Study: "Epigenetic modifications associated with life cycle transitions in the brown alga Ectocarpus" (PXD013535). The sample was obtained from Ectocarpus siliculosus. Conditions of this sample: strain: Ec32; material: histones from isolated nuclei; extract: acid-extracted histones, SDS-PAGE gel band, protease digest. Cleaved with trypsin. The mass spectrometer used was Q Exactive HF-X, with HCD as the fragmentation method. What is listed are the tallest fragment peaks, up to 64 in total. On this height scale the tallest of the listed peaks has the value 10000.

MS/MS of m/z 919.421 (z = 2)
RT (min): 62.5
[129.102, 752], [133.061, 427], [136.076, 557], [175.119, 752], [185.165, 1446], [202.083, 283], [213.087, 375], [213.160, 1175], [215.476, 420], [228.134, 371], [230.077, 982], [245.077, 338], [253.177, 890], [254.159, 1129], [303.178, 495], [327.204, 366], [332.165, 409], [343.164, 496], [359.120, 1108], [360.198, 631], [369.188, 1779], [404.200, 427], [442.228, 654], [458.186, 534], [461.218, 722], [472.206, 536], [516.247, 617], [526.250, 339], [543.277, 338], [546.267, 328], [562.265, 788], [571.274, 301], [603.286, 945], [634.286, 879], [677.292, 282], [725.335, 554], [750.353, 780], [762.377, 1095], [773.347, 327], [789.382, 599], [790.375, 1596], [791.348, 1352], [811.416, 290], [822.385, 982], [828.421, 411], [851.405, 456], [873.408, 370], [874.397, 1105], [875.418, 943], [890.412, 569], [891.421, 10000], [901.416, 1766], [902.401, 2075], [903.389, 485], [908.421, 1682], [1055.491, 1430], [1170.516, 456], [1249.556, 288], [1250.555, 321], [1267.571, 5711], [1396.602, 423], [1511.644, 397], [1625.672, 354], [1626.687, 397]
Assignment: VLNDEPDFGTFGGEGQR
P(correct): 99%
Lower-ranked matches: none found
Modified residues: none; Chemical formula: C79H116N22O29; Cleavages seen: 14 of 16; Measured neutral mass: 1836.827 Da
Fragment matches: 175.119 -> y1, 185.165 -> a2, 213.160 -> b2, 303.178 -> y2, 327.204 -> b3, 343.164 -> int LND, 359.120 -> int NDE, 360.198 -> y3, 442.228 -> b4, 472.206 -> int LNDE, 543.277 -> a5, 546.267 -> y5, 571.274 -> b5, 603.286 -> y6, 634.286 -> y12++, 750.353 -> y7, 851.405 -> y8, 890.412 -> y9-H2O, 908.421 -> y9, 1055.491 -> y10, 1170.516 -> y11, 1249.556 -> y12-H2O, 1250.555 -> y12-NH3, 1267.571 -> y12, 1396.602 -> y13, 1511.644 -> y14, 1625.672 -> y15, 1626.687 -> y15 13C